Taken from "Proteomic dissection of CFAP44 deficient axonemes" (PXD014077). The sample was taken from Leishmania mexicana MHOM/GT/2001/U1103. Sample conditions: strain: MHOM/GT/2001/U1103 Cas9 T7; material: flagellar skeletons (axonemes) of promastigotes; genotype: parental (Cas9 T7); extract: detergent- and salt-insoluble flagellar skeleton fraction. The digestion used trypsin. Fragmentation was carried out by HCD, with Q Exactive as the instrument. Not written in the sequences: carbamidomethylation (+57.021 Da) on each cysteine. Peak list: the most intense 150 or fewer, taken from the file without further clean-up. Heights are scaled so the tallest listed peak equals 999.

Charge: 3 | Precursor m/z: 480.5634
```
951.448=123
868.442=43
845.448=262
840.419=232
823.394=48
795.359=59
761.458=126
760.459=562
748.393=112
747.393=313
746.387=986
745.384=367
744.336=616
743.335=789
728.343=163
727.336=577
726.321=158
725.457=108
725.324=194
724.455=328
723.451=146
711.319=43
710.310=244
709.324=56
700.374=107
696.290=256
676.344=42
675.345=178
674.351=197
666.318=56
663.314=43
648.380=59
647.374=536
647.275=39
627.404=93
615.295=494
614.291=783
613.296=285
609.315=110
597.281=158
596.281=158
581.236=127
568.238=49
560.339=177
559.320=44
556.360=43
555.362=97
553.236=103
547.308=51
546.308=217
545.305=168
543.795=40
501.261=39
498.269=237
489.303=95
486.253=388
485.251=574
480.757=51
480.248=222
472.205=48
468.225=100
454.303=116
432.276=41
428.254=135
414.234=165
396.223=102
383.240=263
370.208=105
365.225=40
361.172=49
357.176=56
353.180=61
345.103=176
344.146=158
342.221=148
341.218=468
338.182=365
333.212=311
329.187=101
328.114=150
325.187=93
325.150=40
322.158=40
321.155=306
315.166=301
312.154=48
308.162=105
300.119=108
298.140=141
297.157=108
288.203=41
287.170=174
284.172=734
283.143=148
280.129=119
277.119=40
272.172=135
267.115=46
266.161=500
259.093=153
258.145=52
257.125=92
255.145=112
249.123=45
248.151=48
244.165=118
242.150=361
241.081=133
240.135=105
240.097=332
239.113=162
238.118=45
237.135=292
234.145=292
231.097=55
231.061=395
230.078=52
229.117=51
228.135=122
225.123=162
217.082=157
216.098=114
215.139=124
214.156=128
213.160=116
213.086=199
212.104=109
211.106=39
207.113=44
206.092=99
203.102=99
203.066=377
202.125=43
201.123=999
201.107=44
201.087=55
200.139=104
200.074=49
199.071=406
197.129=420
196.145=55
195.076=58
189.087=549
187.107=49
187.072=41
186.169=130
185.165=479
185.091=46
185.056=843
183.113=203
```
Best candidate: DDLQQINDDVHK
Probability correct: 99%
Modified residues: none | Elemental formula: C59H94N18O24 | Theoretical neutral mass: 1438.6688 Da | Precursor error: -0.3 ppm | Share of listed intensity explained: 16% | Protein's organism: Leishmania mexicana | Observed mass: 1438.668 Da
Peak labels: 203.066 a2; 231.061 b2; 266.161 y2-H2O; 284.172 y2; 298.140 y5-H2O++; 344.146 b3; 383.240 y3; 472.205 b4; 498.269 y4; 613.296 y5; 709.324 y6-H2O; 710.310 y6-NH3; 711.319 y6-NH3 13C; 727.336 y6; 728.343 y6 13C; 823.394 y7-NH3; 840.419 y7; 951.448 y8-NH3
Likely also present: TVISAGVVSK, 2+, precursor 480.79. Ions: 201.123 b2; 234.145 y2; 333.212 y3; 489.303 y5; 560.339 y6; 647.374 y7; 760.459 y8